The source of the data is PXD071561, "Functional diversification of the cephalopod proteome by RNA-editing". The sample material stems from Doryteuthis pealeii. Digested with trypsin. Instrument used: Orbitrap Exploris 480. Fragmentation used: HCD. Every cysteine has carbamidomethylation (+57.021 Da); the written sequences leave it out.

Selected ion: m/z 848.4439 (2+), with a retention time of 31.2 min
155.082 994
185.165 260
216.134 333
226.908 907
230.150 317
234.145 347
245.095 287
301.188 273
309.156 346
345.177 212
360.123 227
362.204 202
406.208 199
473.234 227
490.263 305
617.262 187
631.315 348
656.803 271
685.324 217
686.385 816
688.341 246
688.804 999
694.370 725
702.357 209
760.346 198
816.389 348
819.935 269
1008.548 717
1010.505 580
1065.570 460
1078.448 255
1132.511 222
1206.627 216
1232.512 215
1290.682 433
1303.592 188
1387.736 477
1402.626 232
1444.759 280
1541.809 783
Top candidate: GPPGPPQGPPQPVQQSK (confident)
Formula: C75H118N22O23
Calculated mass: 1694.8740 Da
Precursor mass error: -0.5 ppm
Bond coverage: 11 of 16
From protein: Synaptobrevin (P47194)
Cleavage: one end was not made by the enzyme
Annotation: b2 = 155.082, y2-H2O = 216.134, y2 = 234.145, b4 = 309.156, y3-NH3 = 345.177, y3 = 362.204, b5 = 406.208, y4-NH3 = 473.234, y4 = 490.263, b7 = 631.315, y6 = 686.385, b8 = 688.341, y13 2+ = 694.370, y16 2+ = 819.935, y9 = 1008.548, b11 = 1010.505, y10 = 1065.570, b13 = 1206.627, y12 = 1290.682, y13 = 1387.736, y14 = 1444.759, y15 = 1541.809